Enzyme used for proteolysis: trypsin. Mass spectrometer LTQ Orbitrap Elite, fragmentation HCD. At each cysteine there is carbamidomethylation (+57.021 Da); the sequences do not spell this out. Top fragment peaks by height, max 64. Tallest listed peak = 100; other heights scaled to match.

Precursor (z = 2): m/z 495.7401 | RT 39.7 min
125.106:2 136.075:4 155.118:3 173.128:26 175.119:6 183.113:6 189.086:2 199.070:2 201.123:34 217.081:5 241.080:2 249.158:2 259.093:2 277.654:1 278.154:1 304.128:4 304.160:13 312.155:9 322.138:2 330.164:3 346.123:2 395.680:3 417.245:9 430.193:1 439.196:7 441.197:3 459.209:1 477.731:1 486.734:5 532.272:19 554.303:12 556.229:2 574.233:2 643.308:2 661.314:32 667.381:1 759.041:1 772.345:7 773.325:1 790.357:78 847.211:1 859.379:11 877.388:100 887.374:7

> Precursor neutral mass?
The calculation (m/z − 1.00728) × 2 returns 989.466 Da.

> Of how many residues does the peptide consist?
Peptide length = 8 residues.

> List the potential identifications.
LSEEDIER (prob. 99%)

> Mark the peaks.
173.128 -> a2 | 175.119 -> y1 | 183.113 -> b2-H2O | 189.086 -> SE-CO internal | 199.070 -> SE-H2O internal | 201.123 -> b2 | 217.081 -> SE internal | 241.080 -> EE-H2O internal | 259.093 -> EE internal | 304.160 -> y2 | 312.155 -> b3-H2O | 330.164 -> b3 | 346.123 -> SEE internal | 395.680 -> y6^2 | 417.245 -> y3 | 430.193 -> y7-H2O^2 | 439.196 -> y7^2 | 441.197 -> b4-H2O | 459.209 -> b4 | 486.734 -> prec-H2O^2 | 532.272 -> y4 | 556.229 -> b5-H2O | 574.233 -> b5 | 643.308 -> y5-H2O | 661.314 -> y5 | 772.345 -> y6-H2O | 773.325 -> y6-NH3 | 790.357 -> y6 | 859.379 -> y7-H2O | 877.388 -> y7

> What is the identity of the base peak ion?
m/z: 877.388 | Ion: y7 | Description: the last 7 residues (SEEDIER), charge 1+

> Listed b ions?
b2, b3, b4 and b5.

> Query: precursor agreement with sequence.
The error is -0.9 ppm relative to the theoretical m/z of 495.7406.